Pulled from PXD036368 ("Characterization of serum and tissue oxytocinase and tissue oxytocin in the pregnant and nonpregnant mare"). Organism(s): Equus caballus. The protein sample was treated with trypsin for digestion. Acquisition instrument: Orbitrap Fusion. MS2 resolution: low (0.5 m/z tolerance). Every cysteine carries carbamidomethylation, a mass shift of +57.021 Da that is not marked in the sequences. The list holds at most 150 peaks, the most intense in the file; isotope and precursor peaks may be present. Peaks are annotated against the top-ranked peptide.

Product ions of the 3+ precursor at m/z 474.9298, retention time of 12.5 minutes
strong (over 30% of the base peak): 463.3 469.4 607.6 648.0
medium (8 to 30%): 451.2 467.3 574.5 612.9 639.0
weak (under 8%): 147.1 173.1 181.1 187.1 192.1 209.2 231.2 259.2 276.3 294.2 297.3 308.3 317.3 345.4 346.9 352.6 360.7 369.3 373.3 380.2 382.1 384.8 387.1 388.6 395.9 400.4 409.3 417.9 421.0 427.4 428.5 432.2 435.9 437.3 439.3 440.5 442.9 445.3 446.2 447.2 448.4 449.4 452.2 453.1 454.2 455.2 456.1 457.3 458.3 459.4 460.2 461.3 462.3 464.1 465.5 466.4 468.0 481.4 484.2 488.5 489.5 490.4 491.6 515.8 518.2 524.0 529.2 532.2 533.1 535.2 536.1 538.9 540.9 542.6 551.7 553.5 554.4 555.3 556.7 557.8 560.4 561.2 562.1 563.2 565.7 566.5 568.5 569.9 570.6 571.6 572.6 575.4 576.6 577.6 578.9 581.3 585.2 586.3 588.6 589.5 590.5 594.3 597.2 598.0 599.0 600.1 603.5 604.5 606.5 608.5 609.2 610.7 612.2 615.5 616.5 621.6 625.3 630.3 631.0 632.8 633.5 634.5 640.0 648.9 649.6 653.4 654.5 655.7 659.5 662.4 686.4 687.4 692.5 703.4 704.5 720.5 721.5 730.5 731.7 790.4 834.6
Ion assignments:
* 360.7 = y6^2
* 417.9 = y7^2
* 469.4 = precursor-18^3
* 538.9 = y9^2
* 574.5 = y10^2
* 633.5 = y5
* 634.5 = y5+i
* 639.0 = b11^2 or y11-18^2
* 648.0 = y11^2
* 703.4 = b6
* 704.5 = b6+i
* 720.5 = y6
* 721.5 = y6+i
Rank 1: KFAELNSPNKFK, probability 99%
Theoretical neutral mass: 1421.7667 Da
Order not shown by the fragments: E4-L5, P8-K12